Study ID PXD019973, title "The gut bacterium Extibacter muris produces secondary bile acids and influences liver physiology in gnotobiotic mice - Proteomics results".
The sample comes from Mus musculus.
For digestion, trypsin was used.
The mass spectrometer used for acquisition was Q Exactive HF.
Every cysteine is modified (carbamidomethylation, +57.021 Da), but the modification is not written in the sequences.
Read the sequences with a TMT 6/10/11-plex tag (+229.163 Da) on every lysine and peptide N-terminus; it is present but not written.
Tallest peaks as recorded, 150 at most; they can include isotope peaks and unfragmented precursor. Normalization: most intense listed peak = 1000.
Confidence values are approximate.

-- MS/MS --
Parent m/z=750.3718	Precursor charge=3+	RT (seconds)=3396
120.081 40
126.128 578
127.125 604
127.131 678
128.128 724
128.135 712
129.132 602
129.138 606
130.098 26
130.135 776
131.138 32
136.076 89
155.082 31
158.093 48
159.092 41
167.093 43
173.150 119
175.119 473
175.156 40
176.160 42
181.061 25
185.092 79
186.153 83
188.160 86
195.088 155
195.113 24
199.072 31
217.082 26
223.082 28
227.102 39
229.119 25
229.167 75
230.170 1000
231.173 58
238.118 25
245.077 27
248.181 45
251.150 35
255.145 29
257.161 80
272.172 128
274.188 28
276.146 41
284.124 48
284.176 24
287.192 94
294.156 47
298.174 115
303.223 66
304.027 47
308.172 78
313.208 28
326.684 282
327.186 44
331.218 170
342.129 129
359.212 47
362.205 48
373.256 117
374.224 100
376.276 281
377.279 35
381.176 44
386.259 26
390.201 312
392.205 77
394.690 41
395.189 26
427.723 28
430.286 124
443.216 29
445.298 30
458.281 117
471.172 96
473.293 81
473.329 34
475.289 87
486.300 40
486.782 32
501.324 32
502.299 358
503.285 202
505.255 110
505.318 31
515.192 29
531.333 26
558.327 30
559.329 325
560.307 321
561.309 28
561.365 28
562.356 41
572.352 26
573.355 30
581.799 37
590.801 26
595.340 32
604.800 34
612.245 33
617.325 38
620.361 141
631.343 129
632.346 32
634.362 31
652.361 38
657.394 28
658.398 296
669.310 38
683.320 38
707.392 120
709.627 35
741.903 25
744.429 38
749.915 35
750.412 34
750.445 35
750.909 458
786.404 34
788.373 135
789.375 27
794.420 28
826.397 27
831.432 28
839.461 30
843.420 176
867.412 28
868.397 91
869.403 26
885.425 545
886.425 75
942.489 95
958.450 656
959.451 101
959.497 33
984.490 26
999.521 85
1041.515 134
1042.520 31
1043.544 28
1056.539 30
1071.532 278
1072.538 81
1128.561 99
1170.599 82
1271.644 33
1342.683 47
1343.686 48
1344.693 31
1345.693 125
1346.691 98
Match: CIGPEGDLHGVPPGECAVR, 99%
Error: +0.2 ppm; Observed mass: 2248.094 Da; Peptide ends: one end was not made by the enzyme; Order taken from the database: P4-E5, P13-E15, C16-A17
Peak identities: 230.170 [intact tag] | 130.135 [reporter] | 128.128 [reporter] | 128.135 [reporter] | 127.131 [reporter] | 958.450 [b7] | 129.138 [reporter] | 127.125 [reporter] | 129.132 [reporter] | 126.128 [reporter] | 885.425 [y8] | 175.119 [y1] | 560.307 [b3] | 390.201 [b1] | 1071.532 [b8] | 503.285 [b2] | 843.420 [b6] | 788.373 [y7] | 1041.515 [y10] | 505.255 [y4] | 959.451 [b7+i] | 868.397 [y8-NH3] | 475.289 [a2] | 1072.538 [b8+i] | 257.161 [y2-NH3] | 308.172 [internal LHG] | 886.425 [y8+i] | 231.173 [intact tag+i] | 362.205 [a1] | 158.093 [y1-NH3] | 284.124 [internal GPE] | 294.156 [internal HGV] | 381.176 [internal PPGE] | 394.690 [y7^2] | 604.800 [b9^2] | 786.404 [b5] | 612.245 [internal PPGECA] | 131.138 [reporter] | 1042.520 [y10+i] | 515.192 [internal PGECA] | 443.216 [y8^2] | 561.309 [b3+i] | 274.188 [y2] | 1043.544 [a8] | 867.412 [y8-H2O] | 789.375 [y7+i] | 984.490 [y9] | 395.189 [y7^2+i] | 869.403 [y8-NH3+i]